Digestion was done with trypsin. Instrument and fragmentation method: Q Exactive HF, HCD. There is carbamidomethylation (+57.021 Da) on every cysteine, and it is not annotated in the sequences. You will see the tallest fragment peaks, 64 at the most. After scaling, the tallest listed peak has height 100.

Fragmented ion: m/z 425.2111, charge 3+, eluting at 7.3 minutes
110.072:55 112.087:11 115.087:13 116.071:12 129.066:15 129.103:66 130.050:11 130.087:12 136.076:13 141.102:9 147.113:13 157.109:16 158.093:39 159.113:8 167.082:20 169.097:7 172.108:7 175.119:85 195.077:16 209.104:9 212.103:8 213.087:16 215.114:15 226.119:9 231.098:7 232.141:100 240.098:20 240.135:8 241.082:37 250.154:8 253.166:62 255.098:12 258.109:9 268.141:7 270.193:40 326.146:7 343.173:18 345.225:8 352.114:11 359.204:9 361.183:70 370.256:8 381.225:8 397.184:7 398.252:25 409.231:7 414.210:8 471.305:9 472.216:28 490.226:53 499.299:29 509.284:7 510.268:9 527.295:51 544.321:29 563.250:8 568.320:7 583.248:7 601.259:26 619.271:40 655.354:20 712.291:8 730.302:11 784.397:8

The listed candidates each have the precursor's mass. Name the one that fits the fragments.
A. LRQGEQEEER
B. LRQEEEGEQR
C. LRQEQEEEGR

Answer: C
How many b and y ions does each candidate match? 3 for A, 4 for B and 10 for C.

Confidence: confident, 99%
Peak identities: Imm-R-NH3 at 112.087, y1-H2O at 157.109, y1-NH3 at 158.093, y1 at 175.119, y2-NH3 at 215.114, y2 at 232.141, internal-QE-H2O at 240.098, b2-NH3 at 253.166, internal-QE at 258.109, b2 at 270.193, y3-H2O at 343.173, y3 at 361.183, a3 at 370.256, b3-NH3 at 381.225, b3 at 398.252, internal-RQE at 414.210, y4-H2O at 472.216, y4 at 490.226, a4 at 499.299, b4-H2O at 509.284, b4-NH3 at 510.268, b4 at 527.295, y5-H2O at 601.259, y5 at 619.271, b5 at 655.354, y6-NH3 at 730.302, b6 at 784.397